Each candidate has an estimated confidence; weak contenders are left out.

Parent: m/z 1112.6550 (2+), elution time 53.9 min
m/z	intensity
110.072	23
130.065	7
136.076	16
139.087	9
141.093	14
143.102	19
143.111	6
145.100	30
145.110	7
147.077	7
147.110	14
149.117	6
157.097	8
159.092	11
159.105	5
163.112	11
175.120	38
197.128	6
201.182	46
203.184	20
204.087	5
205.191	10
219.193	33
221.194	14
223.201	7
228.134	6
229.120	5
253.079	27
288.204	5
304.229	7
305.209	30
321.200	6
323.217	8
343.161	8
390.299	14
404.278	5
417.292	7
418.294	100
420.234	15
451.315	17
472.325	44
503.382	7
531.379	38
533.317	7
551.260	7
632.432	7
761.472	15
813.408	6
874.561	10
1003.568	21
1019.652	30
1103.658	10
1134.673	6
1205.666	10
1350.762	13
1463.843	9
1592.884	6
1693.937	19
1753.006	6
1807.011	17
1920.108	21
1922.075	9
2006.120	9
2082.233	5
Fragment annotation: 418.294 b1, 472.325 y4, 175.120 y1, 531.379 b2, 1019.652 y6, 1920.108 b12-NH3, 1693.937 y12, 1807.011 y13, 761.472 b4, 390.299 a1, 1350.762 y9, 874.561 b5, 1103.658 prec-H2O++, 1205.666 b8, 1463.843 y10, 632.432 b3, 503.382 a2, 1134.673 y7, 1592.884 y11, 1753.006 b10, 288.204 y2
Ranked matches:
* (itraq8)-LITELSEDK(itraq8)DAILR (0.99)
Elemental formula: C84[13C]14H170N24[15N]2O31
Error: +0.8 ppm
Matched intensity: 44%
Cleavages seen: 10 of 13

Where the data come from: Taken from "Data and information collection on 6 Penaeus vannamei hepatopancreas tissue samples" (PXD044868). The biological source of the sample is Penaeus vannamei. Recorded for this sample: material: hepatopancreas; treatment: white spot syndrome virus infection; time: 12 h post infection. Digestion: trypsin. Mass spectrometer used: Q Exactive HF.